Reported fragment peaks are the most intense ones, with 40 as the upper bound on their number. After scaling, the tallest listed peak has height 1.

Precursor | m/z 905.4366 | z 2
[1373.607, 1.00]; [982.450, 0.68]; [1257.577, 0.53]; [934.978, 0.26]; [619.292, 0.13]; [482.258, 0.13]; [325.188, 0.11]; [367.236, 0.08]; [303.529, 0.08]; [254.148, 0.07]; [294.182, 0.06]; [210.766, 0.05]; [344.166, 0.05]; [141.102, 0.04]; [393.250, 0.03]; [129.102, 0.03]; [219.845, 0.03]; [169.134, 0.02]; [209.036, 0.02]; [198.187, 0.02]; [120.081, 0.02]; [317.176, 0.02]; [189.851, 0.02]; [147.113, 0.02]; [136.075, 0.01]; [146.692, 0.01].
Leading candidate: APVGLDTSSPSSGSSWFK
Match probability: 90%
Modifications: none
Formula: C80H120N20O28
Monoisotopic mass: 1808.8581 Da
Precursor mass error: +0.3 ppm
Cleavages seen: 4 of 17
Protein match: Uncharacterized protein (CHLRE_06g296500v5, A8IPD5)
Protein's organism: Chlamydomonas reinhardtii
Fragment matches: 147.113 (y1), 294.182 (y2), 1257.577 (y12), 325.188 (b4), 129.102 (y1-H2O), 141.102 (a2), 254.148 (int(PVG)), 367.236 (int(PVGL)), 120.081 (F immonium)

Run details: The specimen is from Chlamydomonas reinhardtii. The sample: material: cells, membrane-enriched pellet; treatment: control (UV-B blocked); time: 16 h; medium: High Salt Medium. Proteins were digested with trypsin. Recorded on Q Exactive HF.